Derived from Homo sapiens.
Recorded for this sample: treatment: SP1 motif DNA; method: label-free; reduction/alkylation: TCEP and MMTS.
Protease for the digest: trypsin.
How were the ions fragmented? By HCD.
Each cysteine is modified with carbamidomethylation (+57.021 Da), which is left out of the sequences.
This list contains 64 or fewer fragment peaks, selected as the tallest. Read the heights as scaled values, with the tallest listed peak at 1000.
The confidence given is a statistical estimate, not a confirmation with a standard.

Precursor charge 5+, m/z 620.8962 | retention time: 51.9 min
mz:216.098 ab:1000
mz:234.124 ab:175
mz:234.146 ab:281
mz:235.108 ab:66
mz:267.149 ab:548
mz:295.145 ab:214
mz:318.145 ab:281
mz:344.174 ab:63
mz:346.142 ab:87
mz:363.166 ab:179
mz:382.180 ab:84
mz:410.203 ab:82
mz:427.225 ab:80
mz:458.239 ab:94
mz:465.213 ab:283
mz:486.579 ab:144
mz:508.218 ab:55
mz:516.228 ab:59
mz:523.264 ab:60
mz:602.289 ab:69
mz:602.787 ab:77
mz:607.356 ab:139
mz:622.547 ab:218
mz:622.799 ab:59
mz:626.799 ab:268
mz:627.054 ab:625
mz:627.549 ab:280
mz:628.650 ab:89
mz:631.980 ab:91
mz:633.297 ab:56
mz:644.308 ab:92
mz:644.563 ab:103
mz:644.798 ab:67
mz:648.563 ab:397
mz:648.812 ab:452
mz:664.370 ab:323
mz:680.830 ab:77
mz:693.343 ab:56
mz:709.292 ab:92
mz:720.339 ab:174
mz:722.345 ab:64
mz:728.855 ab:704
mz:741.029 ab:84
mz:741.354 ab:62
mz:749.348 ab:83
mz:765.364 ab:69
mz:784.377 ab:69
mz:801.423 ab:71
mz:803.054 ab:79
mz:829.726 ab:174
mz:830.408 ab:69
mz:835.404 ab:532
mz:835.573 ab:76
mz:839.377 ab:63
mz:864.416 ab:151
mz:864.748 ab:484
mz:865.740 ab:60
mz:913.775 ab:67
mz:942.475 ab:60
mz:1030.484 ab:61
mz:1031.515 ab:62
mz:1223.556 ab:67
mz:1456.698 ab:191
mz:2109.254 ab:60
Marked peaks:
216.098 b2+
234.146 y2+
318.145 internal GPY
344.174 y9+++
346.142 b3-NH3+
363.166 b3+
382.180 internal FFS
458.239 y8++
508.218 internal PGEHS
607.356 y5+
664.370 y6+
720.339 y13-NH3++
728.855 y13++
741.029 y20+++
784.377 y14-NH3++
801.423 y7+
803.054 y22+++
835.404 y23+++
864.416 y24+++
1030.484 y9+
1456.698 y13+
Interpretation: TNFFSPGEHSNPSNKPTVEDNHGPYISK - probable
PTMs: none
Error: +4.0 ppm
Matched intensity: 42%
Cleavages seen: 13 of 27
Protein match: Zinc finger protein 106 (ZNF106, Q9H2Y7)
Residues: 478-505
Neutral mass: 3099.445 Da